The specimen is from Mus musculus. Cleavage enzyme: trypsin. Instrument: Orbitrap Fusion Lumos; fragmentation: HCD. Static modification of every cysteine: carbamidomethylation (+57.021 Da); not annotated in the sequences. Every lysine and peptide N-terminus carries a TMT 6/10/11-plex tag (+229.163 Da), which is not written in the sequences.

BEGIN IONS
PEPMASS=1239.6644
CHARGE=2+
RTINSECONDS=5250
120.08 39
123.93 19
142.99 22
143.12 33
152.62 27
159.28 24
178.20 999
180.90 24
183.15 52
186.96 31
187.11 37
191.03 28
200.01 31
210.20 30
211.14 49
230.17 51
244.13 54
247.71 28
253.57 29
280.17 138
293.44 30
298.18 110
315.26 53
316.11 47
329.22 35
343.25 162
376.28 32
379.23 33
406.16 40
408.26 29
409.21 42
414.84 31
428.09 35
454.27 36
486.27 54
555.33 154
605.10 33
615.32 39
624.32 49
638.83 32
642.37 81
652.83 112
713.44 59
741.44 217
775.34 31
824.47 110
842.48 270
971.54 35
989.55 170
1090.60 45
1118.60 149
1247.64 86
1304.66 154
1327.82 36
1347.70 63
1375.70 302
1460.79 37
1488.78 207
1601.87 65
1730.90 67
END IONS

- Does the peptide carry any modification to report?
  No, there is none to report.

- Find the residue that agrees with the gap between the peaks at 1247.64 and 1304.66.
  Observed 57.02, residue mass 57.02, matched to glycine (G).

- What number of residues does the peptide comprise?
  Peptide length = 21 residues.

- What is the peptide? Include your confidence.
    LPDSVTFEEGALIEPLSVGIY (prob. 99%)

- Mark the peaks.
  - b1, 343.25
- b3, 555.33
- b4, 642.37
- b5, 741.44
- b6, 842.48
- b7, 989.55
- b8, 1118.60
- b9, 1247.64
- b10, 1304.66
- b11, 1375.70
- b12, 1488.78
- b13, 1601.87
- b14, 1730.90
- b6-H2O, 824.47
- b7-H2O, 971.54
- a1, 315.26
- a5, 713.44
- a8, 1090.60
- a11, 1347.70
- a12, 1460.79
- PL-CO internal, 183.15
- SV internal, 187.11
- PL internal, 211.14
- SVG internal, 244.13
- PLS-H2O internal, 280.17
- PLS internal, 298.18
- EEG internal, 316.11
- FEE internal, 406.16
- PLSVG internal, 454.27
- imm F, 120.08
- cleaved tag, 230.17

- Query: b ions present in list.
  b1, b3, b4, b5, b6, b7, b8, b9, b10, b11, b12, b13 and b14.

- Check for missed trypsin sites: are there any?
  No, none.

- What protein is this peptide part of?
  Sorbitol dehydrogenase (Sord, Q64442), residues 143 to 163.